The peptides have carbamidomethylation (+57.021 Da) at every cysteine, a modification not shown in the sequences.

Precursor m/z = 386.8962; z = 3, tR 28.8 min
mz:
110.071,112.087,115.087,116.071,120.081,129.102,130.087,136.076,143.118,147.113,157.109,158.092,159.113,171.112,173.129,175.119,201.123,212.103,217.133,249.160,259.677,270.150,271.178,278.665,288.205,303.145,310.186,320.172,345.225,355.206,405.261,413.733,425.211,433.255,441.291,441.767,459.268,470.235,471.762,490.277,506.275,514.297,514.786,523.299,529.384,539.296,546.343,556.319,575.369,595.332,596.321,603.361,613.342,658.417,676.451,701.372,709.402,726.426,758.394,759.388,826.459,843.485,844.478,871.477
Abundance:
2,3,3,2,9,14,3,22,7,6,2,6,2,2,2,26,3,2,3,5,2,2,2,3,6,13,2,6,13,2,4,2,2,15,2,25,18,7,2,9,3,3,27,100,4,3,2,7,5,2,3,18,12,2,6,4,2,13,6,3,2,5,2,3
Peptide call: LYRLGPNGIR 0.99
Mods: none; Formula: C52H87N17O13; Calculated monoisotopic mass: 1157.6669 Da; Error: -0.1 ppm; Bond coverage: 9 of 9; Order taken from the database: none
What each peak is:
mz,ion
175.119,y1
288.205,y2
345.225,y3
459.268,y4
556.319,y5
278.665,y5^2
613.342,y6
726.426,y7
441.767,y8^2
523.299,y9^2
433.255,b3
217.133,b3^2
546.343,b4
603.361,b5
871.477,b8
157.109,y1-H2O
158.092,y1-NH3
271.178,y2-NH3
539.296,y5-NH3
270.150,y5-NH3^2
596.321,y6-NH3
709.402,y7-NH3
355.206,y7-NH3^2
514.786,y9-NH3^2
249.160,a2
405.261,a3
575.369,a5
843.485,a8
143.118,int LG-CO
171.112,int LG
212.103,int PN
320.172,int YR
490.277,int YRLG
112.087,imm(R-NH3)
136.076,imm(Y)

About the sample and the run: Conditions of this sample: run type: standard. Fragmentation was done with HCD. Sample: chemically synthesised peptides.